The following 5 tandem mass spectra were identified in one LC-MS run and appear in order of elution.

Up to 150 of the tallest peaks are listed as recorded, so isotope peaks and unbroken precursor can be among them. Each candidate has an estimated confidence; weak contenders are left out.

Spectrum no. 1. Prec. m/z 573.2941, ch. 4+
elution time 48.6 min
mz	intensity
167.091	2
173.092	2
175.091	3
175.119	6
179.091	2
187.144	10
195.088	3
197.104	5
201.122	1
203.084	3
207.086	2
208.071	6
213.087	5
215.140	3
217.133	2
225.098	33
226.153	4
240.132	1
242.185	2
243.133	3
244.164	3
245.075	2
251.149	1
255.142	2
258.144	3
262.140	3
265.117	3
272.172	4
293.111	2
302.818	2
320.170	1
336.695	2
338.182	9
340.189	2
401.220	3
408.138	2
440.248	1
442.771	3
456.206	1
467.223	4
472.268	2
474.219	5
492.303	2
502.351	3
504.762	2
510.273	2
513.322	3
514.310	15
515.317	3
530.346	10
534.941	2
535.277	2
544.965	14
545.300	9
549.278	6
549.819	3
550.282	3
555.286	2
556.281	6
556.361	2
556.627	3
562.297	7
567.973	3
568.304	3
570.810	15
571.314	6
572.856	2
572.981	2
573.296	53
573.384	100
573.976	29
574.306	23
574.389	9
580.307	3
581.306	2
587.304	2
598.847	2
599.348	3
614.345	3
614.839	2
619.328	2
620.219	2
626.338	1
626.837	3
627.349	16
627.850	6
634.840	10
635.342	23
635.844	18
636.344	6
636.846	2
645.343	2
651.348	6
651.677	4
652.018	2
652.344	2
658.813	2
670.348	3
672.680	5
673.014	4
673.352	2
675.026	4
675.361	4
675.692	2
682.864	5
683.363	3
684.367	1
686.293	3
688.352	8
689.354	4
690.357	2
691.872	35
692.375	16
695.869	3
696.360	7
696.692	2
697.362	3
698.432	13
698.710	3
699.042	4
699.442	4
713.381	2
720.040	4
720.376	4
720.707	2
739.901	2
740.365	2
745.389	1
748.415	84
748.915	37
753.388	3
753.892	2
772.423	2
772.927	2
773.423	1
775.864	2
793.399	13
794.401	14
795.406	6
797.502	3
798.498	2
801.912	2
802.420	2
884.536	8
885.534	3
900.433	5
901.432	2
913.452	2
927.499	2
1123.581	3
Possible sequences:
  TIKETDPDYEDVSVALPNKR (almost certain)
Mods: none | Organism: Mus musculus | Order not fixed by the main ion series: T1-I2, K3-D6, A15-L16, P17-K19
Matched peaks: 175.12 is y1 | 514.31 is y4 | 698.43 is y6 | 797.50 is y7 | 884.54 is y8 | 442.77 is y8(2+) | 492.30 is y9(2+) | 549.82 is y10(2+) | 614.35 is y11(2+) | 695.87 is y12(2+) | 753.39 is y13(2+) | 801.91 is y14(2+) | 534.94 is y14(3+) | 215.14 is b2 | 688.35 is b6 | 900.43 is b8 | 793.40 is y14-17(2+) | 670.35 is b6-18 | 187.14 is a2 | 573.30 is prec(4+) | 515.32 is y4 iso1 | 535.28 is y14(3+) iso1 | 689.35 is b6 iso1 | 690.36 is b6 iso2 | 699.44 is y6 iso1 | 753.89 is y13(2+) iso1 | 798.50 is y7 iso1 | 802.42 is y14(2+) iso1 | 885.53 is y8 iso1 | 901.43 is b8 iso1

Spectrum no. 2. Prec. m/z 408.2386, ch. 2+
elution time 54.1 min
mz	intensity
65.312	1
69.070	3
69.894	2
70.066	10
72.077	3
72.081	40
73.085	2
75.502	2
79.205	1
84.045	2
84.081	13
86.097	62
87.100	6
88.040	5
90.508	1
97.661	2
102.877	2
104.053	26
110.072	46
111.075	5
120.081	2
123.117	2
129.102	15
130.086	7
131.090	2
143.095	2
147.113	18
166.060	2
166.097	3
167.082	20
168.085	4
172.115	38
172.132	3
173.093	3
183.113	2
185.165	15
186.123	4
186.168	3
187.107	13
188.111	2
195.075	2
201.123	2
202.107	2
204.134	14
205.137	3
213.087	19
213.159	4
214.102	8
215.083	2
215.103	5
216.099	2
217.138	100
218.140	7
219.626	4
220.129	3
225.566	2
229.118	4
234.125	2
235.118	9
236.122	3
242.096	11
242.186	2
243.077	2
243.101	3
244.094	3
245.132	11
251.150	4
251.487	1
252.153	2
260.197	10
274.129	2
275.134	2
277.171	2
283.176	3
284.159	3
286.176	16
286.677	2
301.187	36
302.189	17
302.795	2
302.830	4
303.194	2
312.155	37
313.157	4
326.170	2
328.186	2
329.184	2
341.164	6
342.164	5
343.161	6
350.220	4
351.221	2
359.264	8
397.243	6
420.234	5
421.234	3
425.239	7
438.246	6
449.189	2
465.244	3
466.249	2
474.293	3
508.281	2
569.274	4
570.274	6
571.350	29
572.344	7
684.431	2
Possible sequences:
  MLPDVLK (almost certain)
Mods: none | Organism: Mus musculus | Order not fixed by the main ion series: none
Matched peaks: 147.11 is y1 | 260.20 is y2 | 359.26 is y3 | 474.29 is y4 | 571.35 is y5 | 286.18 is y5(2+) | 684.43 is y6 | 245.13 is b2 | 129.10 is y1-18 | 130.09 is y1-17 | 242.19 is y2-18 | 277.17 is y5-18(2+) | 217.14 is a2 | 185.17 is VL-28 internal | 187.11 is DV-28 internal | 213.09 is PD internal | 213.16 is VL internal | 215.10 is DV internal | 312.16 is PDV internal | 326.17 is LPD internal | 328.19 is DVL internal | 425.24 is LPDV internal | 70.07 is imm P | 72.08 is imm V | 84.08 is imm K-17 | 86.10 is imm L/I | 88.04 is imm D | 104.05 is imm M | 73.09 is imm V iso1 | 87.10 is imm L/I iso1 | 131.09 is y1-17 iso1 | 186.17 is VL-28 internal iso1 | 188.11 is DV-28 internal iso1 | 218.14 is a2 iso1 | 286.68 is y5(2+) iso1 | 313.16 is PDV internal iso1

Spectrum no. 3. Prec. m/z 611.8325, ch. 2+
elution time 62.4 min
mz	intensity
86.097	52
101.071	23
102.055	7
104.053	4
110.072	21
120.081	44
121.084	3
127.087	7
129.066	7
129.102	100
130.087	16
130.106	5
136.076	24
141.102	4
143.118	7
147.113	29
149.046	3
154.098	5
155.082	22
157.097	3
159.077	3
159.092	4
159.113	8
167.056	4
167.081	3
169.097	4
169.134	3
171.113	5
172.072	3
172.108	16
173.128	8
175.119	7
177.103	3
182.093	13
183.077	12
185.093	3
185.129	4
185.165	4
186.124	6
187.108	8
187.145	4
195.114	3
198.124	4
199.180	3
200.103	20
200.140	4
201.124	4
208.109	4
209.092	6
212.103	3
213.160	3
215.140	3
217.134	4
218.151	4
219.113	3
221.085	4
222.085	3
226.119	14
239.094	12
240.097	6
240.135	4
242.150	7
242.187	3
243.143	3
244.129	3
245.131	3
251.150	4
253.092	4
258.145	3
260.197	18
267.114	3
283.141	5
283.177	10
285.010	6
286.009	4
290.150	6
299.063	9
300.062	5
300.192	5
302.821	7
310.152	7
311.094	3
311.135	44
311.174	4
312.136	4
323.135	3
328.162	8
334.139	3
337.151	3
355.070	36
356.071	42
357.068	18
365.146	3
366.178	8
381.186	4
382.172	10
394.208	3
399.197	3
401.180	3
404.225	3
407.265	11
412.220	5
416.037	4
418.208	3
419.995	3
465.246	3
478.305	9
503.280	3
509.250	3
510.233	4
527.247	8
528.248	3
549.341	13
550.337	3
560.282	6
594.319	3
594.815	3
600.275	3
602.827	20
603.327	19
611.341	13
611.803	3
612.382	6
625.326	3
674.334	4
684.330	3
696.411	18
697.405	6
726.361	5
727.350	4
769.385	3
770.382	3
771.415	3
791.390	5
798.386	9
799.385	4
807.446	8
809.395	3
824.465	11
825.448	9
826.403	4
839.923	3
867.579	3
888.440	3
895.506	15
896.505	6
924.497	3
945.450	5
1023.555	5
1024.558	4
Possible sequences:
  QAQAQFAAFLK (almost certain)
Mods: none | Organism: Mus musculus | Order not fixed by the main ion series: Q1-A2
Matched peaks: 147.11 is y1 | 260.20 is y2 | 407.27 is y3 | 478.31 is y4 | 549.34 is y5 | 696.41 is y6 | 824.47 is y7 | 895.51 is y8 | 1023.56 is y9 | 200.10 is b2 | 328.16 is b3 | 399.20 is b4 | 674.33 is b6 | 129.10 is y1-18 | 130.09 is y1-17 | 242.19 is y2-18 | 807.45 is y7-17 | 404.23 is y7-17(2+) | 182.09 is b2-18 | 183.08 is b2-17 | 310.15 is b3-18 | 311.14 is b3-17 | 381.19 is b4-18 | 382.17 is b4-17 | 509.25 is b5-18 | 510.23 is b5-17 | 727.35 is b7-18 | 798.39 is b8-18 | 945.45 is b9-18 | 101.07 is a1 | 172.11 is a2 | 602.83 is prec-18(2+) | 219.11 is FA internal | 290.15 is FAA internal | 418.21 is AQFA internal | 86.10 is imm L/I | 120.08 is imm F | 121.08 is imm F iso1 | 130.11 is y1-18 iso1 | 312.14 is b3-17 iso1 | 603.33 is prec-18(2+) iso1 | 799.39 is b8-18 iso1 | 896.51 is y8 iso1 | 1024.56 is y9 iso1

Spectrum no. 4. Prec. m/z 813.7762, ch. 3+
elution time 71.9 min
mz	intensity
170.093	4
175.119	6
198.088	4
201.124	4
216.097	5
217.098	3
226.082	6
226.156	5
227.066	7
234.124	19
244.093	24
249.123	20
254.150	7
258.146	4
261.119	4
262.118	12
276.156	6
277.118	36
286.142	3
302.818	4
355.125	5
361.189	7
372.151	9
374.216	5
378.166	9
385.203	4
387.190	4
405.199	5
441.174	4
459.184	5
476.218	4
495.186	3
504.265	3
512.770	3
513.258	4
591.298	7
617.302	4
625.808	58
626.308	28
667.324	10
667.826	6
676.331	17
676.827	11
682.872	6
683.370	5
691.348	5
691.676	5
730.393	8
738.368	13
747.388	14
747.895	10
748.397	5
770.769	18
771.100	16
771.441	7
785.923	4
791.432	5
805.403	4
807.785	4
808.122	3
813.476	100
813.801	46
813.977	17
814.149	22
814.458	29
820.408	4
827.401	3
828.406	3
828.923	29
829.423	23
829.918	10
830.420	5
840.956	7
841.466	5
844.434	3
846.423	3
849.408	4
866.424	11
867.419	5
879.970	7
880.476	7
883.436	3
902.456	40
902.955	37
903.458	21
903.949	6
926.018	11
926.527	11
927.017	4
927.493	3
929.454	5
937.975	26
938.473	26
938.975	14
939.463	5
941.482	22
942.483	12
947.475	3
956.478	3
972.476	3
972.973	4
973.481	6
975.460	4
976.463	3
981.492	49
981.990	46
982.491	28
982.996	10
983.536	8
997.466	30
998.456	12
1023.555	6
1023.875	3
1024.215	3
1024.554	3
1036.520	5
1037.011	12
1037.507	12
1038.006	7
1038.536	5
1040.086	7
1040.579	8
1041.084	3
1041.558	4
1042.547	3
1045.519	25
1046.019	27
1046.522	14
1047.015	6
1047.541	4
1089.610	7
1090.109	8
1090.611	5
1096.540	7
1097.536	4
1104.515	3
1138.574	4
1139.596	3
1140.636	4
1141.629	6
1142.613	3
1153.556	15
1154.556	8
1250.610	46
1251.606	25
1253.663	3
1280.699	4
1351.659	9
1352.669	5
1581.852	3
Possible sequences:
  NFVDIGIVTSIEINHKQVDVAK (highly likely)
Mods: none | Organism: Mus musculus | Order not fixed by the main ion series: N1-F2, G6-I7, T9-I11, E12-K22
Matched peaks: 1280.70 is y11 | 1581.85 is y14 | 791.43 is y14(2+) | 840.96 is y15(2+) | 926.02 is y17(2+) | 1040.09 is y19(2+) | 1089.61 is y20(2+) | 262.12 is b2 | 361.19 is b3 | 476.22 is b4 | 201.12 is y2-17 | 459.18 is b4-17 | 1141.63 is b11-18 | 1142.61 is b11-17 | 234.12 is a2 | 807.79 is prec-18(3+) | 808.12 is prec-18(3+) iso1 | 926.53 is y17(2+) iso1 | 1040.58 is y19(2+) iso1 | 1041.08 is y19(2+) iso2 | 1090.11 is y20(2+) iso1 | 1090.61 is y20(2+) iso2
Further peaks fit a co-eluting peptide: FETPGVMQFSVEEK [z=2] - 276.16 is y2 | 277.12 is b2 | 378.17 is b3 | 405.20 is y3 | 504.27 is y4 | 591.30 is y5 | 738.37 is y6 | 866.42 is y7 | 997.47 is y8 | 1096.54 is y9 | 1153.56 is y10 | 1250.61 is y11 | 1351.66 is y12

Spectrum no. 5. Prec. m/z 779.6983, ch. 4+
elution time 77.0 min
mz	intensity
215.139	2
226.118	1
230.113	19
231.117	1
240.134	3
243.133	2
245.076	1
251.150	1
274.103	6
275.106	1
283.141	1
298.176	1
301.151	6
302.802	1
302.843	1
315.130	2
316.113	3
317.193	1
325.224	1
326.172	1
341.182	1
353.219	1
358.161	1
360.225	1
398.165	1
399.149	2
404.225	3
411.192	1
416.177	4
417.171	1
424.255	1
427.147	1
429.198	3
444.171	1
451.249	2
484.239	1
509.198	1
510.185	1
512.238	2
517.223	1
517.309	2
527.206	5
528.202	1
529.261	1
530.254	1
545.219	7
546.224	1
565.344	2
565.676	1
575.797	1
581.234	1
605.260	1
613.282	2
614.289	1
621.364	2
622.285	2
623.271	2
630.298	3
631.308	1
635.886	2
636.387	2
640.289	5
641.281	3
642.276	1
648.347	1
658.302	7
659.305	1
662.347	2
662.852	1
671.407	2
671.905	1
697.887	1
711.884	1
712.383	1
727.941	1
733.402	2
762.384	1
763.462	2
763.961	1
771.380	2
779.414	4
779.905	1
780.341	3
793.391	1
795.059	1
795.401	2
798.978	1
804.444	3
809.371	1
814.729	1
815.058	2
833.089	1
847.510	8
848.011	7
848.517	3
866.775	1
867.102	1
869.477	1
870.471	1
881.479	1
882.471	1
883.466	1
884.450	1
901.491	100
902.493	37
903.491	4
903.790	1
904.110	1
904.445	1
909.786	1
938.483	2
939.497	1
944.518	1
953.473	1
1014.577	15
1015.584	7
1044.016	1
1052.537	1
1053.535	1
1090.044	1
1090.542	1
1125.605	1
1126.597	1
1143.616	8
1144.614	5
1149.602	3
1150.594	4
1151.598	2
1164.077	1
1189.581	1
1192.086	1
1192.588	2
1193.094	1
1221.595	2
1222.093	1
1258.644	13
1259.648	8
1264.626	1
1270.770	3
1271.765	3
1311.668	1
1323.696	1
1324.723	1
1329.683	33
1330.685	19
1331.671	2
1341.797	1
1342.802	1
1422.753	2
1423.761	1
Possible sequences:
  LEFLHKTPVEEVPAAIAPFQGRVLIGVGK (highly likely)
Mods: none | Organism: Mus musculus | Order not fixed by the main ion series: L1-E2, F3-T7, P8-E11, F19-I25, G26-K29
Matched peaks: 360.23 is y4 | 1270.77 is y12 | 635.89 is y12(2+) | 424.26 is y12(3+) | 1341.80 is y13 | 671.41 is y13(2+) | 727.94 is y14(2+) | 763.46 is y15(2+) | 798.98 is y16(2+) | 847.51 is y17(2+) | 565.34 is y17(3+) | 243.13 is b2 | 869.48 is b7 | 1323.70 is b11 | 662.35 is b11(2+) | 1422.75 is b12 | 711.88 is b12(2+) | 648.35 is b18(3+) | 215.14 is a2 | 565.68 is y17(3+) iso1 | 636.39 is y12(2+) iso1 | 662.85 is b11(2+) iso1 | 671.91 is y13(2+) iso1 | 712.38 is b12(2+) iso1 | 763.96 is y15(2+) iso1 | 848.01 is y17(2+) iso1 | 848.52 is y17(2+) iso2 | 1271.77 is y12 iso1 | 1342.80 is y13 iso1 | 1423.76 is b12 iso1
Further peaks fit a co-eluting peptide: SDALETLGFLNHYQMKNPNGPYPYTLK [z=4] - 274.10 is b3 | 621.36 is y5 | 881.48 is y7 | 1052.54 is y9

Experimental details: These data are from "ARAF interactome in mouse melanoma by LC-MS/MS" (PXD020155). Species of origin: Mus musculus. Recorded for this sample: strain: NRAS-mutated mouse melanoma cells; material: cultured melanoma cells; medium: HAM F-12 with 10% fetal bovine serum; extract: anti-ARAF immunoprecipitation, on-bead tryptic digest. Proteolytic enzyme: trypsin. MS instrument: Q Exactive HF-X | fragmentation: HCD.